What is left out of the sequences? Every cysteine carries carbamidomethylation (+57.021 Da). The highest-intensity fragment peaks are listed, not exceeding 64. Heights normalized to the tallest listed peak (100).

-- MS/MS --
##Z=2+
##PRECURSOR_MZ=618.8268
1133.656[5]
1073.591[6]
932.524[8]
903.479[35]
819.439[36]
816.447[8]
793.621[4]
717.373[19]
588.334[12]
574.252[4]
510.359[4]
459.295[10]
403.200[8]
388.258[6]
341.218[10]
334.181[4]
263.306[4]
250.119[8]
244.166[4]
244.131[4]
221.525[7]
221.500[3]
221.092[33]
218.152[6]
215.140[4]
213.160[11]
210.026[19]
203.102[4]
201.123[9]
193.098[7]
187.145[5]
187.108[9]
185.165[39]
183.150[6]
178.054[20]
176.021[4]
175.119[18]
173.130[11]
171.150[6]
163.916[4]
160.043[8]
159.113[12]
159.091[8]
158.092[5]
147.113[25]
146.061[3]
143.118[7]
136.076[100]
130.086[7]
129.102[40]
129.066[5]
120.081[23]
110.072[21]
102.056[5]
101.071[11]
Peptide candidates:
- YGLSVEEAGLAK (prob. 0.99)
Chemical formula: C55H89N13O19; Mass error: -0.6 ppm; Matched intensity: 54%; Bonds covered: 10 of 11; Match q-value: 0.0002; Stretches of unproven order: G9-L10
Fragment matches: 101.071 int(AG-CO); 102.056 imm(E); 129.066 int(AG); 129.102 y1-H2O; 130.086 y1-NH3; 136.076 imm(Y); 147.113 y1; 159.113 int(SV-CO); 187.108 int(SV); 193.098 a2; 201.123 y2-NH3; 218.152 y2; 221.092 b2; 334.181 b3; 388.258 y4; 403.200 b4-H2O; 459.295 y5; 588.334 y6; 717.373 y7; 816.447 y8; 903.479 y9; 1073.591 y11

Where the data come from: The protease used was trypsin. Instrument of acquisition: Orbitrap Fusion. Fragments with a clear isotope pattern were recalculated as singly charged ions.